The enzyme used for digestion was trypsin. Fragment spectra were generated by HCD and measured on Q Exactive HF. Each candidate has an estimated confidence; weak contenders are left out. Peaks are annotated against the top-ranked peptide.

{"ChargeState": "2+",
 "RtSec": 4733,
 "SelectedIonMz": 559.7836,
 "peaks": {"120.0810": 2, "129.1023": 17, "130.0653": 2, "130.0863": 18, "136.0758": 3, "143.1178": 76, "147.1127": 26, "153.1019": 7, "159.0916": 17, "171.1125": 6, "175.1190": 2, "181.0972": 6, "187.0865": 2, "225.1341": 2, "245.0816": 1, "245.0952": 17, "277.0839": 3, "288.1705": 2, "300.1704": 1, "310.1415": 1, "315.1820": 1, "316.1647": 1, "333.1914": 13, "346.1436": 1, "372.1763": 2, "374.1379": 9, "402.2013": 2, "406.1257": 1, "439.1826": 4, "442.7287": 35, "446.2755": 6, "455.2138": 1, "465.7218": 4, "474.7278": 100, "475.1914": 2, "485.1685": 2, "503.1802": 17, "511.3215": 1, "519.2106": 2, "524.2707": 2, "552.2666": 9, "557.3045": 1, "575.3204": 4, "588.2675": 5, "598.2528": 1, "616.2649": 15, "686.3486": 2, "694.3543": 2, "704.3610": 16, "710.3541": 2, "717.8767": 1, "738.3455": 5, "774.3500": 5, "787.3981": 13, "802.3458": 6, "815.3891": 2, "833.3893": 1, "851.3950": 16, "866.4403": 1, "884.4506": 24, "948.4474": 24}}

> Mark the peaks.
129.1023 -> y1-H2O, 130.0863 -> y1-NH3, 143.1178 -> a2, 147.1127 -> y1, 153.1019 -> b2-H2O, 159.0916 -> imm(W), 171.1125 -> b2, 245.0952 -> internal PM(ox), 277.0839 -> internal M(ox)E, 300.1704 -> internal LW, 315.1820 -> y2-H2O, 316.1647 -> y2-NH3, 333.1914 -> y2, 372.1763 -> internal EEL, 374.1379 -> internal PM(ox)E, 406.1257 -> internal M(ox)EE, 442.7287 -> y7-CH4SO 2+, 446.2755 -> y3, 465.7218 -> y7-H2O 2+, 474.7278 -> y7 2+, 503.1802 -> internal PM(ox)EE, 519.2106 -> internal M(ox)EEL, 557.3045 -> y4-H2O, 575.3204 -> y4, 616.2649 -> internal PM(ox)EEL, 686.3486 -> y5-H2O, 704.3610 -> y5, 787.3981 -> y6-CH4SO, 802.3458 -> internal PM(ox)EELW, 833.3893 -> y6-H2O, 851.3950 -> y6, 884.4506 -> y7-CH4SO, 948.4474 -> y7

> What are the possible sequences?
GIPM(ox)EELWK
ID confidence: 99%

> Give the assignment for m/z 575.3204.
At m/z 575.3204 the ion is y4, which denotes the last 4 residues (ELWK), charge 1+.

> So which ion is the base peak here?
m/z 474.7278 corresponds to y7 2+, i.e. the last 7 residues (PMEELWK), charge 2+.